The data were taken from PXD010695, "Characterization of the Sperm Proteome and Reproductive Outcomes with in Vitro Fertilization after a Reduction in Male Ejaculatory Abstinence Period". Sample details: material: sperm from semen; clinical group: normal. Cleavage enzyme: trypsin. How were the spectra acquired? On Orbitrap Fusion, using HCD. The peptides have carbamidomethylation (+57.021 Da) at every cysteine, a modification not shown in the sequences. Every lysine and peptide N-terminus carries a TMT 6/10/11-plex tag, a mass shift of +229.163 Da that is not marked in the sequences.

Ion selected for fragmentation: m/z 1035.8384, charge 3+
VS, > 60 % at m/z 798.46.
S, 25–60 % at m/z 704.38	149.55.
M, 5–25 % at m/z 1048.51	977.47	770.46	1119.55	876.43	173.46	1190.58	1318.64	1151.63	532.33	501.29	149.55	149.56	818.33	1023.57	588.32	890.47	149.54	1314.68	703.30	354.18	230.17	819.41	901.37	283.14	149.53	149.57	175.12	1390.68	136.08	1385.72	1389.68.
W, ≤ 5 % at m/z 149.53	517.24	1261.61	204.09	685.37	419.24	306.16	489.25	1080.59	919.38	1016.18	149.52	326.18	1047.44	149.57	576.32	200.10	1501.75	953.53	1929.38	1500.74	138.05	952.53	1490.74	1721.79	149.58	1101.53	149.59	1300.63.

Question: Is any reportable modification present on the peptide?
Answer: Yes, it is modified: deamidation on N25.

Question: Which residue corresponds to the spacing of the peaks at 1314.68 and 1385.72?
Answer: The gap comes to 71.04. The residue that fits is alanine (A), residue mass 71.04.

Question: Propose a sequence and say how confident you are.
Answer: VGDSPIPGAGAYADDTAGAAAATGN(+0.98)GDILMR (0.99)

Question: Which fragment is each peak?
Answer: b6 798.46; y6 704.38; y10 1048.51; y9 977.47; a6 770.46; y11 1119.55; y8 876.43; y12 1190.58; y14 1318.64; b11 1151.63; y4 532.33; b3 501.29; b9 1023.57; b4 588.32; b12 1314.68; PGAGA internal 354.18; intact tag 230.17; y7 819.41; PGAG internal 283.14; y1 175.12; y15 M+1 1390.68; immonium Y 136.08; b13 1385.72; y15 1389.68; PGAGAY internal 517.24; y13 1261.61; b5 685.37; y3 419.24; y2 306.16; b10 1080.59; AGA internal 200.10; b14 M+1 1501.75; b8 M+1 953.53; b14 1500.74; b8 952.53; y16 1490.74; y11-18 1101.53; y14-18 1300.63

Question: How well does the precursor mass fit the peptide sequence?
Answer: Against the calculated m/z of 1035.8381, the error is +0.3 ppm.